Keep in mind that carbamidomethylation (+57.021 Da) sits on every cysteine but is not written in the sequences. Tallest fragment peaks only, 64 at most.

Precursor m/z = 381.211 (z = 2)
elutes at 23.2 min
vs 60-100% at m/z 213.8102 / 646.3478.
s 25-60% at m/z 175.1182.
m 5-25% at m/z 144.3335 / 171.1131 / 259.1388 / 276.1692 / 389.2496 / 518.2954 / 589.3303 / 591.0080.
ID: GVSELTR 0.99
Formula: C31H56N10O12 | Calculated monoisotopic mass: 760.4079 Da | Explained intensity: 28% | Bonds covered: 4 of 6 | Source protein: DNA polymerase I (polA, P9WNU5) | Organism: Mycobacterium tuberculosis | Neutral mass: 760.407 Da
What each peak is: 175.1182 y1+, 259.1388 y2-NH3+, 276.1692 y2+, 389.2496 y3+, 518.2954 y4+

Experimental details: In terms of species, the sample is from Mycobacterium tuberculosis. The protein sample was treated with trypsin for digestion. Acquired on Q Exactive.